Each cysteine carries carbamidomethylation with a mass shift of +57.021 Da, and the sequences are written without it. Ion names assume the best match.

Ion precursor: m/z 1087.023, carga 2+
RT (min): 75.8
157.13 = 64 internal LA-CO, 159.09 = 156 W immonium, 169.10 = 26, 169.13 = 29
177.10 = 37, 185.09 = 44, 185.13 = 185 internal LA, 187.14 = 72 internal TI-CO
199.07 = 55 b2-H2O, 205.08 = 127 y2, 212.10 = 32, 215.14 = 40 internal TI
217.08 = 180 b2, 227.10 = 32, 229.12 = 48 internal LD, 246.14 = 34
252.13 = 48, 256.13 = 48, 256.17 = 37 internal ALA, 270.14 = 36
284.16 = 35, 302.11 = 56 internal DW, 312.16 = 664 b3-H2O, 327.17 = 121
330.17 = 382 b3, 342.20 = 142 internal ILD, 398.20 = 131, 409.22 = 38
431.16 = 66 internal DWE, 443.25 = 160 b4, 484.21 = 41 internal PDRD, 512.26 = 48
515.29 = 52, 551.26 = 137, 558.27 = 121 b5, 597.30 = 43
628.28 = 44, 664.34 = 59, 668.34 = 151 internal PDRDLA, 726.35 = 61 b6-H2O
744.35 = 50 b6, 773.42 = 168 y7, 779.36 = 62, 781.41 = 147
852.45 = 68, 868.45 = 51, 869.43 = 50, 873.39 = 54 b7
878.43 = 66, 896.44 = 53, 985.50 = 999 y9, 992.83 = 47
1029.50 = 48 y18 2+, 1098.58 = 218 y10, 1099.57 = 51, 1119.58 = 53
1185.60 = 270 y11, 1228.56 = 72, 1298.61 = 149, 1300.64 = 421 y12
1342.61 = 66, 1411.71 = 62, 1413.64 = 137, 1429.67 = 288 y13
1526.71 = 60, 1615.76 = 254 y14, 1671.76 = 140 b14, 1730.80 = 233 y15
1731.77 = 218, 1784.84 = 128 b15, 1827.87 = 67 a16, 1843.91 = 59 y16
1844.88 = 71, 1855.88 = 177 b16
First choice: DTILDWEDSLPDRDLALAD (confident, 99%)
Modifications: none; Theoretical neutral mass: 2172.0223 Da; Matched intensity: 71%; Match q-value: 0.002; Protein's organism: Homo sapiens; Observed mass: 2172.031 Da

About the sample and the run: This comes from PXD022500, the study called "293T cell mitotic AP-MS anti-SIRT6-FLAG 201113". Biological source: Homo sapiens. Conditions of this sample: strain: HEK293T; material: cells; treatment: paclitaxel (mitotic arrest); time: mitosis; medium: DMEM with 10% fetal bovine serum; extract: anti-FLAG immunoprecipitation, in-gel digest. Protease: trypsin. Spectra were acquired by HCD fragmentation; the instrument was Q Exactive HF.